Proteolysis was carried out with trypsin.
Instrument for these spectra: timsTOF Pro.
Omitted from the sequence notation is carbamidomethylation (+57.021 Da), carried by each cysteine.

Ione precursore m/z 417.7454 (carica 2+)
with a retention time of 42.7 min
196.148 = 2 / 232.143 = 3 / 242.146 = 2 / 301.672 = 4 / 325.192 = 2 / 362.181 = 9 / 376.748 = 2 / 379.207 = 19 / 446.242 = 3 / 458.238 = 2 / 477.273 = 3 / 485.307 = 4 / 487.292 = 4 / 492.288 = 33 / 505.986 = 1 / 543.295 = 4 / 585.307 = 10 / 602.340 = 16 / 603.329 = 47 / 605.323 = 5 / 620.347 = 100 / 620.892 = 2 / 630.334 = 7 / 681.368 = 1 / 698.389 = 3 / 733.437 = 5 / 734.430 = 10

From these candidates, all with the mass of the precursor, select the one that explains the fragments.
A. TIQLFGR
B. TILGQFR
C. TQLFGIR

Select A (TIQLFGR). The matched b and y ions number 5 for A, 2 for B and 2 for C.

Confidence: 0.99
Annotation: y2+ at 232.14 | b3-H2O+ at 325.19 | y3-NH3+ at 362.18 | y3+ at 379.21 | y4+ at 492.29 | y5-NH3+ at 603.33 | y5+ at 620.35 | y6+ at 733.44